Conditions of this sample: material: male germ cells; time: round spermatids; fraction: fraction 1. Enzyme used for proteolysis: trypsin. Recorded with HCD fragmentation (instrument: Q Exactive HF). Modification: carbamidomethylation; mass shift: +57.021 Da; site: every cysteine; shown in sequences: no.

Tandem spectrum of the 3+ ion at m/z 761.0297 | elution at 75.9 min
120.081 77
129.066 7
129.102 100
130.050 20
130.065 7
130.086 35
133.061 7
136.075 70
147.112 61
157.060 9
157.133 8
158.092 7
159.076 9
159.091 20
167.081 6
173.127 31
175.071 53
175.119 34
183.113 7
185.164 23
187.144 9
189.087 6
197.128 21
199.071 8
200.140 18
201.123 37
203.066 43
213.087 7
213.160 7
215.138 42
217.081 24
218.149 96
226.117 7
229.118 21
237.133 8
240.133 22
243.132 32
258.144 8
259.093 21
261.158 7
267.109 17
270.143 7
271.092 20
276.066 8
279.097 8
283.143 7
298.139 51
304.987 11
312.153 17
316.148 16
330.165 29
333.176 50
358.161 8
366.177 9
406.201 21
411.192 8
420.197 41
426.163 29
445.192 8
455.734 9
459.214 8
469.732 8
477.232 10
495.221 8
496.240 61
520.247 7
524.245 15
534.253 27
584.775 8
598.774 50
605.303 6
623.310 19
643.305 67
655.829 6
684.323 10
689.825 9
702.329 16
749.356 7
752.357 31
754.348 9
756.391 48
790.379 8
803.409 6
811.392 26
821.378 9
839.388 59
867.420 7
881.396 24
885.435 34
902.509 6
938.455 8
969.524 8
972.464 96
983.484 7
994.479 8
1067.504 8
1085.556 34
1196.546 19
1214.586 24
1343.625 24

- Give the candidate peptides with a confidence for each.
  DSIEKEHVEEISELFYDAK [0.99]

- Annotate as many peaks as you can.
  120.081 = immonium F, 129.102 = y1-H2O, 130.086 = y1-NH3, 136.075 = immonium Y, 147.112 = y1, 175.071 = a2, 189.087 = internal SE-CO, 199.071 = internal SE-H2O, 200.140 = y2-H2O, 201.123 = y2-NH3, 203.066 = b2, 215.138 = internal IE-CO, 217.081 = internal SE, 218.149 = y2, 229.118 = internal VE, 237.133 = internal HV, 240.133 = internal EK-H2O, 243.132 = internal IE, 258.144 = internal EK, 259.093 = internal EE, 261.158 = internal LF, 267.109 = internal EH, 279.097 = internal YD, 298.139 = b3-H2O, 312.153 = internal SIE-H2O, 316.148 = b3, 330.165 = internal SIE, 333.176 = y3, 358.161 = internal VEE, 366.177 = internal EHV, 411.192 = b7-H2O++, 420.197 = b7++, 426.163 = internal FYD, 445.192 = b4, 469.732 = b8++, 477.232 = internal SELF, 495.221 = internal EHVE, 496.240 = y4, 524.245 = internal EKEH, 534.253 = b9++, 598.774 = b10++, 643.305 = y5, 684.323 = b6-H2O, 689.825 = b12-H2O++, 702.329 = b6, 754.348 = b13-H2O++, 756.391 = y6, 790.379 = y13++, 811.392 = a7, 821.378 = b7-H2O, 839.388 = b7, 867.420 = y7-H2O, 885.435 = y7, 938.455 = b8, 972.464 = y8, 1067.504 = b9, 1085.556 = y9, 1196.546 = b10, 1214.586 = y10, 1343.625 = y11

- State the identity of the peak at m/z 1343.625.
  m/z 1343.625 represents y11, namely the last 11 residues (EEISELFYDAK), charge 1+.

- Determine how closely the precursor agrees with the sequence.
  The deviation from the calculated m/z of 761.0339 is -5.5 ppm.

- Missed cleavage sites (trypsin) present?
  1: after K5.